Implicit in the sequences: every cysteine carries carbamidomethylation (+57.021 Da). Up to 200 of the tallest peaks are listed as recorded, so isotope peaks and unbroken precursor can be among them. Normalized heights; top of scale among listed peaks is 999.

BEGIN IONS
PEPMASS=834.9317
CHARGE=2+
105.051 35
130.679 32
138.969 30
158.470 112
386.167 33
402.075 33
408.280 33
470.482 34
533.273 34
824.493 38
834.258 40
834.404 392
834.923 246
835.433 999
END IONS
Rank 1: [+42.0106]-SANAETQTPQQPVKK
Probability correct: 60%
Neutral mass: 1667.849 Da
Assigned peaks: b4 386.167, y7 824.493

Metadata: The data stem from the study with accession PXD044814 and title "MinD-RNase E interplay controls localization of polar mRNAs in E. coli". The sample originates from Escherichia coli. Recorded for this sample: strain: chi1488 (minicell-producing); material: minicells (cell poles); extract: anti-GFP pull-down of MS2-GFP-bound RNA, on-bead tryptic digest. Cleaved with trypsin. Instrument for these spectra: Q Exactive Plus. These are deconvoluted peaks, so an ion of higher charge, the precursor included, can appear at its 1+ m/z.